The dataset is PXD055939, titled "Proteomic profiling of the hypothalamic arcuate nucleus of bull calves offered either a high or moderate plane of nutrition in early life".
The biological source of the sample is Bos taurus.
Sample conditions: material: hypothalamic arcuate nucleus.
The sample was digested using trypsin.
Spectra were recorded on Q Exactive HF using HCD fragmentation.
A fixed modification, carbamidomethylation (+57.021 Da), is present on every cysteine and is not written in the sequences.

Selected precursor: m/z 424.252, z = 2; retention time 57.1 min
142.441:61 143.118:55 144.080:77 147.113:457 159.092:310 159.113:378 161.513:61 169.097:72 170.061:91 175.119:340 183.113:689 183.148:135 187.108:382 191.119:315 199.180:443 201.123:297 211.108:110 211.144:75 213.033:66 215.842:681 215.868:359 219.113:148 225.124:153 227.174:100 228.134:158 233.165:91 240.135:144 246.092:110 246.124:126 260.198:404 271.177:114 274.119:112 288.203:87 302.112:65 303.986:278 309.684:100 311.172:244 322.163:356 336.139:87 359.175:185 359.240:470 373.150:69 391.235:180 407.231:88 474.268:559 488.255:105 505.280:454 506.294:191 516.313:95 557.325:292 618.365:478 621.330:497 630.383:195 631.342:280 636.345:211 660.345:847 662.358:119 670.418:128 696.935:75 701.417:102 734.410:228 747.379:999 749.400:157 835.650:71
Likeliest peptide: ILDVM[Oxidation]LK
Est. probability: 99%
Other contenders: none found
PTMs: oxidation on M5 | Monoisotopic mass: 846.4885 Da | Explained intensity: 20% | From protein: Coiled-coil domain containing 134 (CCDC134, E1BFW1) | Taxon: Bos taurus | Precursor neutral mass: 846.489 Da | Order not shown by the fragments: none
Fragment assignments: 147.113 (y1); 260.198 (y2); 407.231 (y3); 506.294 (y4); 621.330 (y5); 311.172 (y5++); 734.410 (y6); 227.174 (b2); 557.325 (y5-CH4SO); 670.418 (y6-CH4SO); 199.180 (a2)
Further peaks fit a co-eluting peptide: VSWDALR/2 at m/z 423.73, with 175.119 (y1); 187.108 (b2); 288.203 (y2); 359.240 (y3); 474.268 (y4); 660.345 (y5); 747.379 (y6)